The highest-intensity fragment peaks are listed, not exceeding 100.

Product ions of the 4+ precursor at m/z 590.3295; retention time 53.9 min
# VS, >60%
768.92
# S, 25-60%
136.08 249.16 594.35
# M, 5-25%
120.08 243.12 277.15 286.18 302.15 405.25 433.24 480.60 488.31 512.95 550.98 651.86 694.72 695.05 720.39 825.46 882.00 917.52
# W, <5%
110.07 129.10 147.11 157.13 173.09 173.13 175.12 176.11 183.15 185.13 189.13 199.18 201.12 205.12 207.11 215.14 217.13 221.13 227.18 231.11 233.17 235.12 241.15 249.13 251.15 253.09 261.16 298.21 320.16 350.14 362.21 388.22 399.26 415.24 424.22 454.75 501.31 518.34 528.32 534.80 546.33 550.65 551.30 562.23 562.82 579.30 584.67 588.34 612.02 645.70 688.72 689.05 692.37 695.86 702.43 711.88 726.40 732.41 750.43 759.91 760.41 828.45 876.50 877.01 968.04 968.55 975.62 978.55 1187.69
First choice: YLFTALLPHDPDLAYRLALR (high, 99%)
Elemental formula: C112H172N28O28 | Mass error: -0.3 ppm | Bonds covered: 12 of 19 | Precursor neutral mass: 2357.289 Da | Order not shown by the fragments: P11-D12, L13-L19
Identified fragments: 110.07 = Imm-H | 120.08 = Imm-F | 136.08 = Imm-Y | 157.13 = int AL-CO | 173.09 = int TA | 175.12 = y1 | 185.13 = int AL | 199.18 = int LL-CO | 221.13 = int FT-CO | 227.18 = int LL | 231.11 = int FT-H2O | 233.17 = int LF-CO | 235.12 = int PH | 249.13 = int FT | 249.16 = a2 | 253.09 = int HD | 261.16 = int LF | 277.15 = b2 | 286.18 = int TAL | 298.21 = int ALL | 302.15 = int FTA-H2O | 320.16 = int FTA | 350.14 = int PHD | 362.21 = int LFT | 399.26 = int TALL | 424.22 = b3 | 433.24 = int LFTA | 480.60 = y12(3+) | 488.31 = y8(2+) | 512.95 = y13(3+) | 550.65 = y14(3+) | 550.98 = y14(3+) 13C | 562.23 = int PHDPD | 588.34 = y15(3+) | 594.35 = y10(2+) | 612.02 = y16(3+) | 645.70 = y17(3+) | 651.86 = y11(2+) | 694.72 = y18(3+) | 695.05 = y18(3+) 13C | 711.88 = y12-NH3(2+) | 720.39 = y12(2+) | 732.41 = y19(3+) | 759.91 = y13-H2O(2+) | 760.41 = y13-NH3(2+) | 768.92 = y13(2+) | 825.46 = y14(2+) | 882.00 = y15(2+) | 917.52 = y16(2+) | 968.04 = y17(2+) | 975.62 = y8 | 1187.69 = y10

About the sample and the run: Conditions of this sample: run type: standard. Dissociation method: HCD. Sample: chemically synthesised peptides.